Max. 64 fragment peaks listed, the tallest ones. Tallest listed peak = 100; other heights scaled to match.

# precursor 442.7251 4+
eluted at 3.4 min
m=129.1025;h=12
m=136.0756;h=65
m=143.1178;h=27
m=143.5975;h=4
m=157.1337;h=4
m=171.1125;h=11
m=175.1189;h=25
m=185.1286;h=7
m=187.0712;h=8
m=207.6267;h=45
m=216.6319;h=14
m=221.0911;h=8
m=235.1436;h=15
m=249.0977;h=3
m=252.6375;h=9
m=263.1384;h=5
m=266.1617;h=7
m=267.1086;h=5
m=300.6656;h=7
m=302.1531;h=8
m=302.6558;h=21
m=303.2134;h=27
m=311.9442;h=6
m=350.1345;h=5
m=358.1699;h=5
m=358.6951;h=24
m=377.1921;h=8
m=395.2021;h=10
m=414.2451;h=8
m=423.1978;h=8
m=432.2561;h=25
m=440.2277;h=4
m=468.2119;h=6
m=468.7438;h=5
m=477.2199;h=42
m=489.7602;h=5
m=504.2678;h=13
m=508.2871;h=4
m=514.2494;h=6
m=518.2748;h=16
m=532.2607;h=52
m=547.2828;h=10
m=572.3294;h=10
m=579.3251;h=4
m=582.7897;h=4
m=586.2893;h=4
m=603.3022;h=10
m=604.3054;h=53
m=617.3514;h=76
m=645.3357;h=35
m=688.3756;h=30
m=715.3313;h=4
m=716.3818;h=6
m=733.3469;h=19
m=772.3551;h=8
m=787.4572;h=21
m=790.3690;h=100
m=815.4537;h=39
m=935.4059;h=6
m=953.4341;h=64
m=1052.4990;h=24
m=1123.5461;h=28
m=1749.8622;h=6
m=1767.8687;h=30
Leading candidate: HKEHIAVYGEGN[Deamidated]EKR (confidence 99%)
Formula: C76H118N24O25; Bond coverage: 13 of 14; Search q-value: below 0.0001; Species: Sordaria macrospora; Measured neutral mass: 1766.871 Da; Order not shown by the fragments: H1-K2
Marked peaks:
- 790.3690: y7
- 136.0756: imm. Y
- 953.4341: y8
- 604.3054: y5
- 532.2607: b4
- 207.6267: y3-H2O 2+
- 477.2199: y8 2+
- 815.4537: b7
- 1767.8687: p
- 1123.5461: y10
- 143.1178: int(AV-CO)
- 303.2134: y2
- 432.2561: y3
- 175.1189: y1
- 358.6951: b6 2+
- 1052.4990: y9
- 787.4572: a7
- 302.6558: y5 2+
- 733.3469: y6
- 518.2748: b9 2+
- 235.1436: int(VY-CO)
- 216.6319: y3 2+
- 504.2678: a4
- 171.1125: int(AV)
- 547.2828: y4
- 395.2021: b3
- 187.0712: int(GE)
- 221.0911: int(YG)
- 772.3551: y7-H2O
- 377.1921: b3-H2O
- 414.2451: y3-H2O
- 185.1286: int(IA)
- 266.1617: b2
- 468.2119: y8-H2O 2+
- 716.3818: b6
- 514.2494: b4-H2O
- 358.1699: y6-H2O 2+
- 489.7602: b8 2+
- 263.1384: int(VY)
- 350.1345: int(YGE)
- 267.1086: int(EH)
- 508.2871: int(KEHI)
- 586.2893: y5-H2O
- 715.3313: y6-H2O
- 157.1337: int(IA-CO)
- 582.7897: b10 2+
- 143.5975: y2-NH3 2+
- 249.0977: int(EH-H2O)

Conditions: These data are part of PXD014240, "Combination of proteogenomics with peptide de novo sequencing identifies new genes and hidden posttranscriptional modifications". The sample originates from Sordaria macrospora. Sample details: strain: R19027 (wild type); genotype: wild type; genome: PRJNA391581; material: mycelium; time: 7 days; medium: BMM liquid medium; method: trypsin digestion, pH 8. Digestion of the proteins employed trypsin.